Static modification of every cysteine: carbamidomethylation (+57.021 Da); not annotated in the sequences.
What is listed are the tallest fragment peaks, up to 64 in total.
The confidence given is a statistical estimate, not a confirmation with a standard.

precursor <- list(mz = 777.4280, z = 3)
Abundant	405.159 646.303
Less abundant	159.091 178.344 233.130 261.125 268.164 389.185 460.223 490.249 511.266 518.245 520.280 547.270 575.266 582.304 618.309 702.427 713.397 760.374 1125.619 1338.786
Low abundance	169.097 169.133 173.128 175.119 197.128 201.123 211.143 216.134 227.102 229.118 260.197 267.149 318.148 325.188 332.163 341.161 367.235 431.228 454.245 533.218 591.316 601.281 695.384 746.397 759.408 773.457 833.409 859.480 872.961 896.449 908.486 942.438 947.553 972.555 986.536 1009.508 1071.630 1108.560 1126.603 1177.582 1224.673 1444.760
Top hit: YPVAVTGVVGYVGTGHAPFVALR (0.90)
Chemical formula: C110H168N28O28
Error: +1.7 ppm
Intensity explained: 13%
Bond coverage: 9 of 22
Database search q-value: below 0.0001
Measured neutral mass: 2329.262 Da
Peak identities:
| m/z | ion |
|---|---|
| 175.119 | y1 |
| 702.427 | y6 |
| 773.457 | y7 |
| 1125.619 | y11 |
| 1224.673 | y12 |
| 1444.760 | y14 |
| 261.125 | b2 |
| 431.228 | b4 |
| 986.536 | b20 2+ |
| 233.130 | a2 |
Probably co-isolated: SKPAVVILIDELEK (2+), giving b2 216.134, y7 859.480, y8 972.555, y9 1071.630, y12 1338.786

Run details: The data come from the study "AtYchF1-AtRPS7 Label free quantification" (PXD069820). The sample was prepared from Arabidopsis thaliana. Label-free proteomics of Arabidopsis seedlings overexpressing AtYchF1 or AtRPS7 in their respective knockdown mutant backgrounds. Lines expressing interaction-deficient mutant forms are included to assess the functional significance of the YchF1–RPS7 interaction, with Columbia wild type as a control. Total protein from 11-day-old whole seedlings, chloroform-methanol precipitation, urea lysis, DTT/iodoacetamide, overnight tryptic digestion, C18 desalting; label-free LC-MS/MS on an Orbitrap Fusion Lumos. Enzymatic digestion was performed using trypsin. Spectra from Orbitrap Fusion Lumos, fragmentation method HCD.